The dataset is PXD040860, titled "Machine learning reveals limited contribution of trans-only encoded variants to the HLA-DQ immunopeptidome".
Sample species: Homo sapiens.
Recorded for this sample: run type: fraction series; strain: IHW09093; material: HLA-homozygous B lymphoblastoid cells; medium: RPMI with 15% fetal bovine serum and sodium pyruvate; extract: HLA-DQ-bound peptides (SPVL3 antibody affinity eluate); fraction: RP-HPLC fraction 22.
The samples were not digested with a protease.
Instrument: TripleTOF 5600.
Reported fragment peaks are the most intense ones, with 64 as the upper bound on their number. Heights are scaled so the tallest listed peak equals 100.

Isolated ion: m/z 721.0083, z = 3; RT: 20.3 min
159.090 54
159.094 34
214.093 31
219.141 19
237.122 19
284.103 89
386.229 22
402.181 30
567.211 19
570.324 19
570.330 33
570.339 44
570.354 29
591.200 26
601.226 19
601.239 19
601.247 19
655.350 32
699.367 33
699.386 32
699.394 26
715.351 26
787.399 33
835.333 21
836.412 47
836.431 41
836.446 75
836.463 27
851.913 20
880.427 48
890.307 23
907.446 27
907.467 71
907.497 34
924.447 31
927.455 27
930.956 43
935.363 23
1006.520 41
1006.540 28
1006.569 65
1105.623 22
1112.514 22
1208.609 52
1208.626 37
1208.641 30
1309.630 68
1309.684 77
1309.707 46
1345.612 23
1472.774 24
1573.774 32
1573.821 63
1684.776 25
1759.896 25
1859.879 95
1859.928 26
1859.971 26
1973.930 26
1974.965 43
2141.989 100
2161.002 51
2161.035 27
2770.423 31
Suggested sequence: WNTGETYTCVVAHEALPNR [0.99]
Modified residues: none; Chemical formula: C94H141N27O30S; Calculated monoisotopic mass: 2160.0058 Da; Matched intensity: 41%; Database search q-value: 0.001; Protein match: Immunoglobulin heavy constant mu (IGHM, P01871); Location: 405-423; Precursor neutral mass: 2160.003 Da; Order not fixed by the main ion series: A15-L16, P17-R19
What each peak is:
284.103: b2-NH3
1309.684: y12
907.467: y8
159.090: immonium W
880.427: y16++
570.339: y5
1974.965: y18
930.956: y17++
836.431: y7
1208.626: y11
787.399: y14++
1573.774: y14
699.386: y6
655.350: y12++
402.181: b3
1006.540: y9
2161.035: p
715.351: p-NH3+++
1759.896: y16
1684.776: y15-H2O
1472.774: y13
935.363: b8-H2O
386.229: y3
1105.623: y10
835.333: b7-NH3
851.913: y15++